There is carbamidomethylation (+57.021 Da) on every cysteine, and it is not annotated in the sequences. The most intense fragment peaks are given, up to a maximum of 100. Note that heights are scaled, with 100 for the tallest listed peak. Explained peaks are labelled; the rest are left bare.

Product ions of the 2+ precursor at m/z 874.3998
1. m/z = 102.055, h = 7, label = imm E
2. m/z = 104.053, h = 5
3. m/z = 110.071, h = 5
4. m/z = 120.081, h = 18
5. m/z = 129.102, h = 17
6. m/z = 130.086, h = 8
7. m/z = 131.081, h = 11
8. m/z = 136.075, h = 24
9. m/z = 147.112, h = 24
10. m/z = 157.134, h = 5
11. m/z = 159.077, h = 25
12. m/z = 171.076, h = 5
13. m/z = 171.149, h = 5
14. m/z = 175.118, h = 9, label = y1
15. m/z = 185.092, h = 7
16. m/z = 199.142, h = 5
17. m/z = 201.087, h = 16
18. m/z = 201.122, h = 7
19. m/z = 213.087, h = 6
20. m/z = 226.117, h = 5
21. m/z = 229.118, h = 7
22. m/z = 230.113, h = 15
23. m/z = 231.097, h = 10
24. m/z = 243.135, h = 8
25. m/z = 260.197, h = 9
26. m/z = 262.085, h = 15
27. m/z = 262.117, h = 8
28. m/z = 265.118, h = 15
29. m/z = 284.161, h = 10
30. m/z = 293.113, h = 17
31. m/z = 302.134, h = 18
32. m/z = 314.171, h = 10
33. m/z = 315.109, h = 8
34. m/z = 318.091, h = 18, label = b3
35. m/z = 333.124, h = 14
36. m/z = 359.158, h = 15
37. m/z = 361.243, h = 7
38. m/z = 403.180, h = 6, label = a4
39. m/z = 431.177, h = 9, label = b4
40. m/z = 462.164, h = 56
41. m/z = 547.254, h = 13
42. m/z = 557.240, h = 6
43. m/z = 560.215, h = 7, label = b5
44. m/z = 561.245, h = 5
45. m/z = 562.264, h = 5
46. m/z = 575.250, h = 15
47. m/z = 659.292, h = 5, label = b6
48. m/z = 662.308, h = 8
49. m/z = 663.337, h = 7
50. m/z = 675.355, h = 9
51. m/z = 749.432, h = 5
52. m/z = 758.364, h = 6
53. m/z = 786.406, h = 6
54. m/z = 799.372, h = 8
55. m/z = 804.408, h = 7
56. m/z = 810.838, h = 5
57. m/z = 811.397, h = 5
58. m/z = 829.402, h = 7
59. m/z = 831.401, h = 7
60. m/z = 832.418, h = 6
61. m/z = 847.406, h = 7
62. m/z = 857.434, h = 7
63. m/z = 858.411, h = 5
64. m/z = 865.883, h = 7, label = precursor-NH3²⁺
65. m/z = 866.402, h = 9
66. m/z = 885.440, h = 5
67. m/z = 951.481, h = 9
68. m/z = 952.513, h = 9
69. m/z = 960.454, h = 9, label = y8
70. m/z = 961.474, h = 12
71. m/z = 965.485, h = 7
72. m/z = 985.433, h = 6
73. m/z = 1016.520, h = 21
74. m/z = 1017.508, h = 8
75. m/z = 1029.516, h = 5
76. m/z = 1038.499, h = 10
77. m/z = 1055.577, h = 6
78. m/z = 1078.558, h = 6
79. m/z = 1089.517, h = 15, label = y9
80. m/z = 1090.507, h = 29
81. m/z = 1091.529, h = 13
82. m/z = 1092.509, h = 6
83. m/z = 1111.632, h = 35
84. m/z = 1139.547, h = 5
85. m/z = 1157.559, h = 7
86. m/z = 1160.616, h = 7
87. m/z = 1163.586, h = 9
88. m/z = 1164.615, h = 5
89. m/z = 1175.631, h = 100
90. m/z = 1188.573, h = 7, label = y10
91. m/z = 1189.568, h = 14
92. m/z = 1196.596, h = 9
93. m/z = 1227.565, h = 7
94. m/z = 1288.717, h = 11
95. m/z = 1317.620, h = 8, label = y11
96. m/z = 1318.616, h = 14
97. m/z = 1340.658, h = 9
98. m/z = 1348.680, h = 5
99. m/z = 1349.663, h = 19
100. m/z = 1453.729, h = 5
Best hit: DSDIEVEEEAEDLVR
Reliability: good
Modified residues: none
Chemical formula: C71H114N18O33
Calculated mass: 1746.7796 Da
Intensity explained: 10%
Backbone bonds with an ion: 6 of 14
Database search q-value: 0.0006
Precursor neutral mass: 1746.785 Da
Residues the ladder does not order: D1-D3, E8-V14

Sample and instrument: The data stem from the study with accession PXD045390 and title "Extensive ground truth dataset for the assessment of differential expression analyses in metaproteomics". enzyme=trypsin. Instrument: Orbitrap Exploris 480; fragmentation: HCD.